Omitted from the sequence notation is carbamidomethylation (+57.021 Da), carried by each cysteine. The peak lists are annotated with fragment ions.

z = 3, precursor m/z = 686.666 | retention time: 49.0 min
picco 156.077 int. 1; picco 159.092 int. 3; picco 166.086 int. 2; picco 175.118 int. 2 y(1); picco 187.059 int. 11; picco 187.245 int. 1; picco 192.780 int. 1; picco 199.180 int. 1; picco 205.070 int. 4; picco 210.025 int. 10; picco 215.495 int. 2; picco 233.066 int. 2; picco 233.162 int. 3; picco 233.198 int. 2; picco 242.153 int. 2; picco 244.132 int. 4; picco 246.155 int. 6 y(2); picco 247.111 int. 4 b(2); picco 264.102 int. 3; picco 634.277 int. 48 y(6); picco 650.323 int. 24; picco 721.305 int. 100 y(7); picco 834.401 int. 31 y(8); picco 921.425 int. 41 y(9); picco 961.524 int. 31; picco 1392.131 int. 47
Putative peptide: VM(+15.99)LSLGGGVGSYSLSSADDAR
Estimated confidence: 90%
Modifications: oxidation on M2 | Elemental formula: C85H140N24O33S | Backbone bonds with an ion: 7 of 20 | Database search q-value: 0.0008 | Precursor neutral mass: 2056.976 Da | Order not fixed by the main ion series: V1-M2, L3-Y12, S16-D19

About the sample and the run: Protease for the digest: trypsin. Run on Q Exactive.